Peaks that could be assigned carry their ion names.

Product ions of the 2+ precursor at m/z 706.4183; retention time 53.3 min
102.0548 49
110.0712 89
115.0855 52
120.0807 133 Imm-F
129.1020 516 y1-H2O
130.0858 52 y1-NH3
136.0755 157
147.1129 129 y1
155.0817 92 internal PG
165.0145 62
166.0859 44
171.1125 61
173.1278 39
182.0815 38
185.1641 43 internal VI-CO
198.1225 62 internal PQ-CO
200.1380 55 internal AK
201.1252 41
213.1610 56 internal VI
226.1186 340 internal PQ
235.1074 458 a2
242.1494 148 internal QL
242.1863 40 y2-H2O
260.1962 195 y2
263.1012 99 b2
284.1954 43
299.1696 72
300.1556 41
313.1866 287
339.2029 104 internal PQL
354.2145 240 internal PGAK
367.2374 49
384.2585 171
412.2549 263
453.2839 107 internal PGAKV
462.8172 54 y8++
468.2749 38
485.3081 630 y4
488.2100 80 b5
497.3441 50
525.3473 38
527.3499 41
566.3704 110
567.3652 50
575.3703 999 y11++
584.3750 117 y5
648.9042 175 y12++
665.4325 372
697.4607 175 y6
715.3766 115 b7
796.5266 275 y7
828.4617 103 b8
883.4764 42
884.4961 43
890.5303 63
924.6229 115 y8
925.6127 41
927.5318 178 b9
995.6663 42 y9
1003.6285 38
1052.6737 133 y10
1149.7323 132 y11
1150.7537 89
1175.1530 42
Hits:
- DFPGAKVIVPQLK (confident, 99%)
Modified residues: none | Formula: C67H110N16O17 | Monoisotopic mass: 1410.8235 Da | Error: -1.0 ppm | Protein: Aminomethyltransferase, mitochondrial (AMT, P48728) | Organism: Homo sapiens | Order not shown by the fragments: P10-Q11

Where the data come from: Sample species: Homo sapiens. Peptide fragmentation: HCD.